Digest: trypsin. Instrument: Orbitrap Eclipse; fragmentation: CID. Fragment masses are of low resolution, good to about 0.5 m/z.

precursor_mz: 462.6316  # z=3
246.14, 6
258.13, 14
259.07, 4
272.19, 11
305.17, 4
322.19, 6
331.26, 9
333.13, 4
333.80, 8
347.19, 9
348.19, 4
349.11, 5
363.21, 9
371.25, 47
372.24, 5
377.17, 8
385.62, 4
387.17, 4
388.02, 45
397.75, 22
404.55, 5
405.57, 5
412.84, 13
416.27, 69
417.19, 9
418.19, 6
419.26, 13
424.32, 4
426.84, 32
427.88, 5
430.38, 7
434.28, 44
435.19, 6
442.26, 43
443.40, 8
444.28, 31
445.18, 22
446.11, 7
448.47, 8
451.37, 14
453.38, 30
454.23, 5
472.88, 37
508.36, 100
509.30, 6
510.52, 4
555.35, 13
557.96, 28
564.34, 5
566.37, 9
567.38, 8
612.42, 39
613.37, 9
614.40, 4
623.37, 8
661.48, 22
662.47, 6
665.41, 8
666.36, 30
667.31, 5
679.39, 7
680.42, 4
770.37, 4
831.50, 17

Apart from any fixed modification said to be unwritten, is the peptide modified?
Yes. What should be reported: a TMTpro tag on the N-terminus.

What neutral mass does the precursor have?
Neutral mass = 3 × (m/z − 1.00728) = 1384.873 Da.

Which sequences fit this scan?
[TMTpro]-ALTALGLAVPR (confidence 99%)

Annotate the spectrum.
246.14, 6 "n/a"
258.13, 14 "n/a"
259.07, 4 "n/a"
272.19, 11 "y2"
305.17, 4 "n/a"
322.19, 6 "n/a"
331.26, 9 "b4²⁺"
333.13, 4 "n/a"
333.80, 8 "n/a"
347.19, 9 "n/a"
348.19, 4 "n/a"
349.11, 5 "n/a"
363.21, 9 "y7²⁺"
371.25, 47 "y3"
372.24, 5 "y3 isotope"
377.17, 8 "n/a"
385.62, 4 "n/a"
387.17, 4 "n/a"
388.02, 45 "b5²⁺"
397.75, 22 "n/a"
404.55, 5 "n/a"
405.57, 5 "n/a"
412.84, 13 "n/a"
416.27, 69 "b6²⁺"
417.19, 9 "n/a"
418.19, 6 "n/a"
419.26, 13 "n/a"
424.32, 4 "y4-H2O"
426.84, 32 "n/a"
427.88, 5 "n/a"
430.38, 7 "n/a"
434.28, 44 "n/a"
435.19, 6 "n/a"
442.26, 43 "y4"
443.40, 8 "y4 isotope"
444.28, 31 "n/a"
445.18, 22 "n/a"
446.11, 7 "n/a"
448.47, 8 "n/a"
451.37, 14 "n/a"
453.38, 30 "n/a"
454.23, 5 "n/a"
472.88, 37 "b7²⁺"
508.36, 100 "b8²⁺"
509.30, 6 "n/a"
510.52, 4 "n/a"
555.35, 13 "y5"
557.96, 28 "b9²⁺"
564.34, 5 "n/a"
566.37, 9 "n/a"
567.38, 8 "n/a"
612.42, 39 "y6"
613.37, 9 "y6 isotope"
614.40, 4 "n/a"
623.37, 8 "n/a"
661.48, 22 "b4"
662.47, 6 "b4 isotope"
665.41, 8 "n/a"
666.36, 30 "n/a"
667.31, 5 "n/a"
679.39, 7 "n/a"
680.42, 4 "n/a"
770.37, 4 "n/a"
831.50, 17 "b6"

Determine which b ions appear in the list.
b4, b5, b6, b7, b8 and b9.